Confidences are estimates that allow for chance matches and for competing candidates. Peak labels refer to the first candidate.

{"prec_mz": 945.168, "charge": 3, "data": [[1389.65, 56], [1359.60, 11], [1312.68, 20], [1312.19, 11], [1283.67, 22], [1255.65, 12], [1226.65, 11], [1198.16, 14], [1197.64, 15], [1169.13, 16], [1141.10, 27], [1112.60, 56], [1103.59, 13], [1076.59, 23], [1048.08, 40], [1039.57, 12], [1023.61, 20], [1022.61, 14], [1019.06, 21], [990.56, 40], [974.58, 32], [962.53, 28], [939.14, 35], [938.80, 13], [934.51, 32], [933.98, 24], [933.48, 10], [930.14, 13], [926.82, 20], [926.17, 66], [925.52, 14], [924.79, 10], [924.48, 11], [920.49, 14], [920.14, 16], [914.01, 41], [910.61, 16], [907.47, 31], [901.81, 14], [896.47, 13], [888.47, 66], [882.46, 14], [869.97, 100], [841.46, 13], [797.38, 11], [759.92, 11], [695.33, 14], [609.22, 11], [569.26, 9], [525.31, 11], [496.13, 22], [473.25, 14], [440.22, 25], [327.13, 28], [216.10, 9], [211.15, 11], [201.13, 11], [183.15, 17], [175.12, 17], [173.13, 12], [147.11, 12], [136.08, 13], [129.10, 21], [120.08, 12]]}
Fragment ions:
y1 175.12
y4 473.25
y13++ 759.92
y14++ 841.46
y15++ 869.97
y16++ 962.53
y17++ 1019.06
y18++ 1076.59
y19++ 1141.10
y20++ 1197.64
y22++ 1312.19
y23+++ 907.47
b2 211.15
b4 440.22
b7 797.38
a2 183.15
PND internal 327.13
PNDLE internal 569.26
immonium F 120.08
immonium Y 136.08
y22++ isotope 1312.68
Candidate sequences:
  LPNDLEDLK[+57.0215]GYTSLSLFLQRPNSR, probability 0.40
  none of these, probability 0.60
Precursor neutral mass: 2832.482 Da

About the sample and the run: The sample was obtained from Homo sapiens. Experimental condition: material: integrin adhesion complexes from keratinocytes; time: 72 h culture; extract: DTBP-crosslinked integrin adhesion complex isolation, in-gel trypsin digestion. Proteolytic enzyme: trypsin. Tandem mass spectra were obtained on Q Exactive HF.